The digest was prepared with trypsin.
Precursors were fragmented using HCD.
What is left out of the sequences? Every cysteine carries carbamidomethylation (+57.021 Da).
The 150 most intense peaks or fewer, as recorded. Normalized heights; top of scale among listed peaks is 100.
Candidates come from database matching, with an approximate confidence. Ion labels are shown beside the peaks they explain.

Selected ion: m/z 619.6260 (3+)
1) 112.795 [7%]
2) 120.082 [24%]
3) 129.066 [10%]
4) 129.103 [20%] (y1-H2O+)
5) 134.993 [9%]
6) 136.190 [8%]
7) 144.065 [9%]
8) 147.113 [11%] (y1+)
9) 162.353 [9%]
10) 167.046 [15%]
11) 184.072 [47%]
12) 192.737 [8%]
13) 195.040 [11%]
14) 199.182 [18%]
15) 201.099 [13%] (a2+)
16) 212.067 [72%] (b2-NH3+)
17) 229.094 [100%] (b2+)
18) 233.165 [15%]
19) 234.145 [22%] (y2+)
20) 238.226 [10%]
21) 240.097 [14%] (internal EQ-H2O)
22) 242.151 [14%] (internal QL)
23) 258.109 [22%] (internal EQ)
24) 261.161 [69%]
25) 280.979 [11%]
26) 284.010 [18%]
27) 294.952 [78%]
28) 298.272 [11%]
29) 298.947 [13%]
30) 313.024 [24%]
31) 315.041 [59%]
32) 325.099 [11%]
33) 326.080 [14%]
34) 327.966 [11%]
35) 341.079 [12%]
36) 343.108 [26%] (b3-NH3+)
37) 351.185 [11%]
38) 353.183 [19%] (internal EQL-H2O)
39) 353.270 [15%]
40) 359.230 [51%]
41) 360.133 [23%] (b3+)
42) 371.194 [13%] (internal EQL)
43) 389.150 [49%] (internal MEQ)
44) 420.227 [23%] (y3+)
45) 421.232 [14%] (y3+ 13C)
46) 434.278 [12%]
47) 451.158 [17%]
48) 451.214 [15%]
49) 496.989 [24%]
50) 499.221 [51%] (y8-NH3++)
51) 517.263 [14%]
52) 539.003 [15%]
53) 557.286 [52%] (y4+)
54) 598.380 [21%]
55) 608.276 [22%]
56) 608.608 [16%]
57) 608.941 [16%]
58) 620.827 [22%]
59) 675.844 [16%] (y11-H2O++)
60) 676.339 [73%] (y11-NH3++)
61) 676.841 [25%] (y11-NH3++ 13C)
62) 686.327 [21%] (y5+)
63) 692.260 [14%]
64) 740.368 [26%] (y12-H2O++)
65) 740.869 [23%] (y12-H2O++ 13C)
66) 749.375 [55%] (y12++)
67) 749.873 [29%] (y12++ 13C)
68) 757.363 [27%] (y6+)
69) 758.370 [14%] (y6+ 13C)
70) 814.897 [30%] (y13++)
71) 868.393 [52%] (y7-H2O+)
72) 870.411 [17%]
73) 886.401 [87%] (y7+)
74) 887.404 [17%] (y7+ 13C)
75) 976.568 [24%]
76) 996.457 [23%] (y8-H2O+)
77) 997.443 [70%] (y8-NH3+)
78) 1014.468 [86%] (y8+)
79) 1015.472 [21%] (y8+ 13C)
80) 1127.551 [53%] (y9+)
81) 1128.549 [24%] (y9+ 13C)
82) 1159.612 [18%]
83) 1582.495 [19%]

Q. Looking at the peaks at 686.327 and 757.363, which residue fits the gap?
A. The peaks are 71.036 apart, matching alanine (A) with residue mass 71.037.

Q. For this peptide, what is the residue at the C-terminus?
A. Lysine (K)

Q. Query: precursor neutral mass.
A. Neutral mass = 3 × (m/z − 1.00728) = 1855.856 Da.

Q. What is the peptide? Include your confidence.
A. NNMEQLLQEAEHWSK
Est. probability: 99%

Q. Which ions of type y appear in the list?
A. y1, y2, y3, y4, y5, y6, y7, y8, y9, y12 and y13.

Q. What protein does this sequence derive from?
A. Spermatogenic leucine zipper protein 1 (SPZ1, Q9BXG8), residues 245 to 259.

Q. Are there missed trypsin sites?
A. No site was missed.